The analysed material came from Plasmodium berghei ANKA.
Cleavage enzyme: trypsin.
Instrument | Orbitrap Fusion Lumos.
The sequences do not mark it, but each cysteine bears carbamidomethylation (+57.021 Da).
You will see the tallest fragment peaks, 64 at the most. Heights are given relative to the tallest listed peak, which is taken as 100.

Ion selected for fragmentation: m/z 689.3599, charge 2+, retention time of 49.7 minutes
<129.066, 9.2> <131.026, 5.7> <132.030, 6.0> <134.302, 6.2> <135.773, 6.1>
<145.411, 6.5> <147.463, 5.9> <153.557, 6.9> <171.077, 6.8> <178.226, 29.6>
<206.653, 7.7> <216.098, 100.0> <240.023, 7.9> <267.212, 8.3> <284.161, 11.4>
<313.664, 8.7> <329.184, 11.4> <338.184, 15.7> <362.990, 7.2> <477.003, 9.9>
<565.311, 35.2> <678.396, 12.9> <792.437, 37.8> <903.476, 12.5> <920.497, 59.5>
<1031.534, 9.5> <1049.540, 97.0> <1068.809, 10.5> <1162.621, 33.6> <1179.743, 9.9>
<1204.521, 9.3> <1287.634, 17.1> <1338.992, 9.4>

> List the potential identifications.
TNIEQNINIYR
Estimated confidence: 99%

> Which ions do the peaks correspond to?
338.184 y2; 565.311 y4; 678.396 y5; 792.437 y6; 920.497 y7; 1049.540 y8; 1162.621 y9; 216.098 b2; 329.184 b3; 903.476 y7-NH3; 1031.534 y8-H2O

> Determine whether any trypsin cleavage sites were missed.
It has none.